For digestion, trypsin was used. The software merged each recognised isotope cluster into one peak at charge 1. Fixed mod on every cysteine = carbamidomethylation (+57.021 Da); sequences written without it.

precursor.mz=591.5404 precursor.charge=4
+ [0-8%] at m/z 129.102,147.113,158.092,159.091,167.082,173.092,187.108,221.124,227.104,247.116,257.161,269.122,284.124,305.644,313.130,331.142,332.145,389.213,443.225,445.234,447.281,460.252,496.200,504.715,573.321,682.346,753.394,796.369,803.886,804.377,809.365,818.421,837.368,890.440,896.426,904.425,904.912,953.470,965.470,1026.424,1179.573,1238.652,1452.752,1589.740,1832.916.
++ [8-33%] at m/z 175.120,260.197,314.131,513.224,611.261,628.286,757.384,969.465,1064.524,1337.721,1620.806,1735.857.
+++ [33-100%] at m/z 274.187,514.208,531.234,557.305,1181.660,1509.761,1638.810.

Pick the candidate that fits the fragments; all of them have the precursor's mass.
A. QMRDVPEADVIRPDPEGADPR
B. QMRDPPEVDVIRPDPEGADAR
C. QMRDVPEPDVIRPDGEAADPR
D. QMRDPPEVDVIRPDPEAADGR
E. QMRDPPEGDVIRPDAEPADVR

Answer: E (QMRDPPEGDVIRPDAEPADVR).

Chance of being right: 99%
Peak identities: y2 at 274.187, y14 at 1509.761, y5 at 557.305, y15 at 1638.810, b4 at 531.234, b4-NH3 at 514.208, b5 at 628.286, y12 at 1337.721, b5-NH3 at 611.261, b4-H2O at 513.224, y16 at 1735.857, y7 at 757.384, y9 at 969.465, y1 at 175.120, y15-H2O at 1620.806, b14-NH3 at 1589.740, int PEG at 284.124, y13 at 1452.752, y4 at 460.252, int PPEGD at 496.200, y18-H2O²⁺ at 965.470, b9 at 1026.424, y11 at 1238.652, y17 at 1832.916, b14²⁺ at 803.886, y2-NH3 at 257.161, b9-H2O²⁺ at 504.715, y3 at 389.213, y1-NH3 at 158.092, b5-H2O²⁺ at 305.644, int PE at 227.104, y4-NH3 at 443.225